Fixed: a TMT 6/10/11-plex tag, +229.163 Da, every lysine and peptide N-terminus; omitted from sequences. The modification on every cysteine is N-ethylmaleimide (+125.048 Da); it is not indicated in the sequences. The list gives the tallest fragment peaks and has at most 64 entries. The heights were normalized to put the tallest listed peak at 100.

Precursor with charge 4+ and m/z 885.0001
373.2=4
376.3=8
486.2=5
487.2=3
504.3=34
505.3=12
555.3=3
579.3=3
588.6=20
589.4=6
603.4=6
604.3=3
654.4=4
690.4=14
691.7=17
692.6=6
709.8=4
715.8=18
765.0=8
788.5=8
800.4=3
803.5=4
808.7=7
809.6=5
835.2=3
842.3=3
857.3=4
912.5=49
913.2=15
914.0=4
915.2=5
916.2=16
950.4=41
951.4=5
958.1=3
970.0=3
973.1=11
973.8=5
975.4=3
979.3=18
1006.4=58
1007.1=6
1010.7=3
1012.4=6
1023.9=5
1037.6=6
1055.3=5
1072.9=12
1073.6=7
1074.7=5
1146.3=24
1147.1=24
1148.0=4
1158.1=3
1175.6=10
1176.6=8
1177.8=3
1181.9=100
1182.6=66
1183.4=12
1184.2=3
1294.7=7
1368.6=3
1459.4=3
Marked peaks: 376.3 (y1) | 504.3 (y2) | 603.4 (y3) | 690.4 (y4) | 803.5 (y5) | 1175.6 (y8) | 588.6 (y8 2+) | 808.7 (b11 2+) | 1072.9 (b16 2+) | 1146.3 (b17 2+) | 1181.9 (b18 2+) | 1010.7 (b6-H2O) | 950.4 (y6 or y21-H2O 3+) | 505.3 (y2 M+1) | 1176.6 (y8 M+1)
Match: AGLSLKDMDLIDVNEAFAPQFLSVQK - 0.90
Theoretical neutral mass: 3535.9569 Da | Error: +4.1 ppm | Cleavages seen: 9 of 25 | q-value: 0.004 | Species: Mus musculus | Stretches of unproven order: A1-I11, D12-A16, P19-F21

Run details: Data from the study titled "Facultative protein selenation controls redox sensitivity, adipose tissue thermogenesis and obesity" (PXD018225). The specimen is from Mus musculus. The enzyme used for digestion was trypsin. Recorded with CID fragmentation (instrument: LTQ Orbitrap Velos). MS2 resolution: low (0.5 m/z tolerance).